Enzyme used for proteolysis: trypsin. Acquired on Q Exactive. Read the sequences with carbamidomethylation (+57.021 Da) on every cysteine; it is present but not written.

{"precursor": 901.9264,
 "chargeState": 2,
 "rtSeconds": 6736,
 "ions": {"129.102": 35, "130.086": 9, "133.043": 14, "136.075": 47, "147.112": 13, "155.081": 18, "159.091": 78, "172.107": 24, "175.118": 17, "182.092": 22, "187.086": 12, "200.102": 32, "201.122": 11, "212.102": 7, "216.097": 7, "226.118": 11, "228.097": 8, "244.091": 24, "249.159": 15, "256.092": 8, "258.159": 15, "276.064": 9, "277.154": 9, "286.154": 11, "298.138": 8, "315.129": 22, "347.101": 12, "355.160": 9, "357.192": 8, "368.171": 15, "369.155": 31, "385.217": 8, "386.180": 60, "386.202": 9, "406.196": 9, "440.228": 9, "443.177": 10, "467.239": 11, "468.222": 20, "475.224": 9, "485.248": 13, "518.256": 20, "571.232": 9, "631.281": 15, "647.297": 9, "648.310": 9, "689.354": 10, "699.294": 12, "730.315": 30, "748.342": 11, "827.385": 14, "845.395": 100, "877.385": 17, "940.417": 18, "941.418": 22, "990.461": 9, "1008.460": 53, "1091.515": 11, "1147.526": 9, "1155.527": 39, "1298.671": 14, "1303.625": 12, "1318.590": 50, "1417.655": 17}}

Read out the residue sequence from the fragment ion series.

The neutral mass is 1801.838 Da for the 2+ precursor at m/z 901.9264.

y series | from C-terminus | start H2O + H+ (19.018):
y1 147.112: +128.094 = K
y 518.256: +371.144 = a gap (residues unknown)
y 647.297: +129.041 = E
y 748.342: +101.045 = T
y 845.395: +97.053 = P
y 1008.460: +163.065 = Y
y 1155.527: +147.067 = F
y 1318.590: +163.063 = Y
y 1417.655: +99.065 = V
Whole peptide (MH+) minus the last y ion: 385.19 = a gap (residues unknown)

Beginning at a proton (1.007), read the b ions from the N-terminus:
b2 200.102: +199.095 = possibly A + Q (order not shown)
b3 386.180: +186.078 = W
b4 485.248: +99.068 = V
b5 648.310: +163.062 = Y

Partial sequence: (199.095 Da)WVYFYPTE(371.144 Da)K.

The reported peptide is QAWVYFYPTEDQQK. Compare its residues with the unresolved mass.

Gap 199.095 -> QA (199.096)
Gap 371.144 -> DQQ (371.144)
The whole peptide comes to 1801.831 Da, against 1801.838 measured.

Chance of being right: 0.99
Fragment assignments:
mz,ion
845.40,y7
159.09,immonium W
386.18,b3
1008.46,y8
1318.59,y10
136.08,immonium Y
1155.53,y9
129.10,y1-H2O
200.10,b2
369.16,b3-NH3
172.11,a2
244.09,internal-DQ
182.09,b2-H2O
941.42,b7-NH3
468.22,b4-NH3
518.26,y4
1417.66,y11
368.17,b3-H2O
631.28,b5-NH3
258.16,internal-WV-CO
827.39,y7-H2O
485.25,b4
147.11,y1
699.29,internal-PTEDQQ
286.15,internal-WV
467.24,b4-H2O
748.34,y6
443.18,internal-PTED
386.20,y3-NH3
571.23,internal-PTEDQ
130.09,y1-NH3
647.30,y5
648.31,b5
357.19,internal-AWV
385.22,y3-H2O
216.10,internal-DQ-CO